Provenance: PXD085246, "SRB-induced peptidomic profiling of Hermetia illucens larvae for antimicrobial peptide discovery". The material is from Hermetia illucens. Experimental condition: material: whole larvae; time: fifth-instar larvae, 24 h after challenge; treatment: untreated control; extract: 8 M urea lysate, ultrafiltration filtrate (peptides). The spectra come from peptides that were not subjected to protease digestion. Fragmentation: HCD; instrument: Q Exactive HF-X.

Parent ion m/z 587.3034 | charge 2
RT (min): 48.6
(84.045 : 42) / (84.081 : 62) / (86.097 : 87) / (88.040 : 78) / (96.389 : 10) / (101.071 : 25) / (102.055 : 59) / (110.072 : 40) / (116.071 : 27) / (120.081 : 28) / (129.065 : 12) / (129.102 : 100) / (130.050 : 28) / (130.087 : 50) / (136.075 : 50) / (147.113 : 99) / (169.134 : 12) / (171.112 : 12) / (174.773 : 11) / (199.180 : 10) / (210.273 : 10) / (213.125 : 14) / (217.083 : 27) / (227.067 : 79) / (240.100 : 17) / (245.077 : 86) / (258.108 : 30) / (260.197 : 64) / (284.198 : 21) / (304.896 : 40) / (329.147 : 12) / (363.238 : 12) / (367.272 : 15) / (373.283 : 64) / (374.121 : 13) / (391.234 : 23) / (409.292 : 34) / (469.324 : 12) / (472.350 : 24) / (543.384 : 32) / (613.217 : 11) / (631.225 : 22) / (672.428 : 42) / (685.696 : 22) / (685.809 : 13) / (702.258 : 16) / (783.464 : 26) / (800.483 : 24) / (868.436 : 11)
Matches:
#1 (+42.01)-SDEQEAVLLK	99%
Mods: acetylation on the N-terminus
Monoisotopic mass: 1172.5925 Da
Precursor error: -0.2 ppm
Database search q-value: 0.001
Protein: EF-hand domain-containing protein (HERILL_LOCUS13769, A0A7R8Z2W9)
Residues: 2-11
Organism: Hermetia illucens
Observed mass: 1172.592 Da
Explained peaks: 84.045 imm E-H2O, 84.081 imm K-NH3, 86.097 imm L/I, 88.040 imm D, 101.071 imm Q, 102.055 a1, 129.102 y1-H2O, 130.050 b1, 130.087 y1-NH3, 147.113 y1, 171.112 AV internal, 217.083 a2, 227.067 b2-H2O, 240.100 EQ-H2O internal, 245.077 b2, 258.108 EQ internal, 260.197 y2, 284.198 AVL internal, 329.147 QEA internal, 373.283 y3, 374.121 b3, 472.350 y4, 543.384 y5, 613.217 b5-H2O, 631.225 b5, 672.428 y6, 702.258 b6, 783.464 y7-NH3, 800.483 y7